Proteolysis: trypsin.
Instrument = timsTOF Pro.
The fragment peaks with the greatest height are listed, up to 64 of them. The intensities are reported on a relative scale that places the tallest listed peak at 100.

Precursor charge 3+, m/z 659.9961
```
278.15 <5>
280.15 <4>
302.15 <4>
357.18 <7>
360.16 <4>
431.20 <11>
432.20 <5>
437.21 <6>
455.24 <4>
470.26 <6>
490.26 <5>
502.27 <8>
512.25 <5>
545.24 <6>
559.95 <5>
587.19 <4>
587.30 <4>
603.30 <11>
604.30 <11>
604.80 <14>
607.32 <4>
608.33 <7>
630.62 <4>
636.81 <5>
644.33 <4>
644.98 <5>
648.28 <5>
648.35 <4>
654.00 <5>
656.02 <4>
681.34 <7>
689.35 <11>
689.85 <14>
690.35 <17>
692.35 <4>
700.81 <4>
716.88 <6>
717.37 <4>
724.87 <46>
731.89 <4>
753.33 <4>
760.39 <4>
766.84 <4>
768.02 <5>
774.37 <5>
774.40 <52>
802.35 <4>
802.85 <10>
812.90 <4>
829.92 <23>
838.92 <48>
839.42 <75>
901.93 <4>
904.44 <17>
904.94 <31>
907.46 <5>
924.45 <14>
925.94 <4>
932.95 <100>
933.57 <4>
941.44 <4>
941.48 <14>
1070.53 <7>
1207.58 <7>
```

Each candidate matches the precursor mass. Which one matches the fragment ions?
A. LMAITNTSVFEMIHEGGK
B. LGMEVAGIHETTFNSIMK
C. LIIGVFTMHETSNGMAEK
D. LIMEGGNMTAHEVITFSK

LGMEVAGIHETTFNSIMK (B).

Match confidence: very strong, 99%
Ions assigned:
278.15 → y2
302.15 → b3
357.18 → internal EVAG
360.16 → internal MEV
431.20 → b4
437.21 → internal GIHE
512.25 → b5-H2O
603.30 → y16^3
604.30 → y10^2
604.80 → y10^2 iso1
654.00 → parent-H2O^3
689.35 → y12^2
689.85 → y12^2 iso1
690.35 → y12^2 iso2
724.87 → y13^2
774.40 → y14^2
829.92 → y15-H2O^2
838.92 → y15^2
839.42 → y15^2 iso1
904.44 → y16^2
904.94 → y16^2 iso1
924.45 → y8-NH3
932.95 → y17^2
941.48 → y8
1070.53 → y9
1207.58 → y10